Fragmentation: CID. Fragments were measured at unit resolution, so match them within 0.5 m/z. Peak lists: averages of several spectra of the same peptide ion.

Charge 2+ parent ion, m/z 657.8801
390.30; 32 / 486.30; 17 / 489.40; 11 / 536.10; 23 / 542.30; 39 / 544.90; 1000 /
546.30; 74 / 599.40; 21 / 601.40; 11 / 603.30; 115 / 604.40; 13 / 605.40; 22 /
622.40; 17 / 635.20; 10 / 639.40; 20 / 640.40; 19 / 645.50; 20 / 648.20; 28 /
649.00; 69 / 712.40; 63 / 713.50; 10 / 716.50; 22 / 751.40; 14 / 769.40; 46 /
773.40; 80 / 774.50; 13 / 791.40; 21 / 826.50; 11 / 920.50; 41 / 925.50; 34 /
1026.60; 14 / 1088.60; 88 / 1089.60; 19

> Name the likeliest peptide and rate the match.
#1 ILPAFGIGGVTNR (confident)

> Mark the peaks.
390.30: y3 | 542.30: b5 | 544.90: y11++ | 546.30: y5 | 599.40: b6 | 603.30: y6 | 604.40: y6 13C | 649.00: prec-H2O++ | 712.40: b7 | 713.50: b7 13C | 716.50: y7 | 769.40: b8 | 773.40: y8 | 774.50: y8 13C | 826.50: b9 | 920.50: y9 | 925.50: b10 | 1026.60: b11 | 1088.60: y11 | 1089.60: y11 13C

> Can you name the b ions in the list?
b5, b6, b7, b8, b9, b10 and b11.

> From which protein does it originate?
Uncharacterized membrane protein C365.16 (SPBC365.16, Q9Y7X4), residues 242 to 254.

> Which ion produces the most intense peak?
The ion at m/z 544.90 is y11++, corresponding to the last 11 residues (PAFGIGGVTNR), charge 2+.

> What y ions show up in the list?
y3, y5, y6, y7, y8, y9 and y11.